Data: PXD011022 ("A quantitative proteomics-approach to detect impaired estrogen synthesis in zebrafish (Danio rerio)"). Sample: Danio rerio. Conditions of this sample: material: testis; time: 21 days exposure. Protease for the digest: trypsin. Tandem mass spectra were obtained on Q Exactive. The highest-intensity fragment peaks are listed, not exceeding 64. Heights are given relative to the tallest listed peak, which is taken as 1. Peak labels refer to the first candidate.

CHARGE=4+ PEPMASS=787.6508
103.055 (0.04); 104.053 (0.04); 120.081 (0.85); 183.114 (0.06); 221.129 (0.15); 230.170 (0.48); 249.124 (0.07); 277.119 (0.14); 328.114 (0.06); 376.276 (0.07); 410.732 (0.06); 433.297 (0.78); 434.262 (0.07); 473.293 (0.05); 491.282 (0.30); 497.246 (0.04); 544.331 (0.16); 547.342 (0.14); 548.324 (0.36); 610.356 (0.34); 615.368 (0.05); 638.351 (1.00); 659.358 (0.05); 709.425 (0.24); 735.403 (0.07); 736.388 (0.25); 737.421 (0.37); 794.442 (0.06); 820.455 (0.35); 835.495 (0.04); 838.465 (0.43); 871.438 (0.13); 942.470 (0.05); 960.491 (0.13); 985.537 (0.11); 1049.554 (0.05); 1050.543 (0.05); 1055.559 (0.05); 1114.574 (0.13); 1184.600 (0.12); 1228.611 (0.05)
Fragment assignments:
| m/z | ion |
|---|---|
| 376.276 | y1+ +K(+229.16) |
| 433.297 | y2+ +G |
| 548.324 | y3+ +N(+0.98) |
| 736.388 | y5+ +GM |
| 1049.554 | y8+ +ALE |
| 960.491 | y14++ |
| 434.262 | b2+ +(+229.16)-GF |
| 491.282 | b3+ +G |
| 638.351 | b4+ +F |
| 737.421 | b5+ +V |
| 838.465 | b6+ +T |
| 985.537 | b7+ +F |
| 1114.574 | b8+ +E |
| 1228.611 | b9+ +N |
| 820.455 | b6-H2O+ |
| 610.356 | a4+ |
| 709.425 | a5+ |
| 221.129 | internal TF-CO |
| 249.124 | internal TF |
| 277.119 | internal FE |
| 328.114 | internal PDD |
| 473.293 | internal K(+229.16)D |
| 544.331 | internal DAK(+229.16) |
| 615.368 | internal AK(+229.16)DA |
| 659.358 | internal DDAK(+229.16) |
| 871.438 | internal PDDAK(+229.16)D |
| 104.053 | imm. M |
| 120.081 | imm. F |
| 230.170 | whole tag |
Proposed peptides:
1. (+229.16)-GFGFVTFENPDDAK(+229.16)DALEGMN(+0.98)GK(+229.16) [fairly high]
Theoretical neutral mass: 3146.5839 Da; Precursor error: -3.1 ppm; Intensity explained: 90%; Bond coverage: 13 of 22; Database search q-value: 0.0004; Protein's organism: Danio rerio; Observed mass: 3146.574 Da; Order not fixed by the main ion series: G1-F2, P10-D15, A16-E18, G19-M20